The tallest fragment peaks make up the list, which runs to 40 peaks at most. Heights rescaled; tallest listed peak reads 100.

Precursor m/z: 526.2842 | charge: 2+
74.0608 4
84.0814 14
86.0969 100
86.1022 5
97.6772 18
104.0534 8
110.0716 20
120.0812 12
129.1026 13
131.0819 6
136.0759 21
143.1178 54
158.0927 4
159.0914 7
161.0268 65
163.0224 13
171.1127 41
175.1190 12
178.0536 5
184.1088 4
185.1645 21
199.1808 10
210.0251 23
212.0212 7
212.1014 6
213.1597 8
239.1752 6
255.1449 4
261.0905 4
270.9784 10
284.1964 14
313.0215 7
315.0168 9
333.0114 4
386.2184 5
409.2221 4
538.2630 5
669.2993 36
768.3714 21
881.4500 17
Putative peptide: AVLVMEYAR, confident
Modified residues: none
Precursor mass error: +0.6 ppm
Cleavages seen: 6 of 8
Residues whose order the peaks leave open: A1-V2, Y7-A8
Peak labels: 86.0969 = immonium L/I; 104.0534 = immonium M; 136.0759 = immonium Y; 143.1178 = a2; 158.0927 = y1-NH3; 171.1127 = b2; 175.1190 = y1; 185.1645 = VL-CO internal; 213.1597 = VL internal; 261.0905 = ME internal; 284.1964 = b3; 409.2221 = y3; 538.2630 = y4; 669.2993 = y5; 768.3714 = y6; 881.4500 = y7

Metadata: The study's record names Leishmania tarentolae and Trypanosoma cruzi cruzi. Proteins precipitated in cold ammonium acetate/methanol, digested with trypsin, analysed by nanoLC-MS/MS on a Q Exactive Plus with EASY-nanoLC 1000, label-free. Peptides were produced with trypsin as the protease. Fragmentation technique: HCD.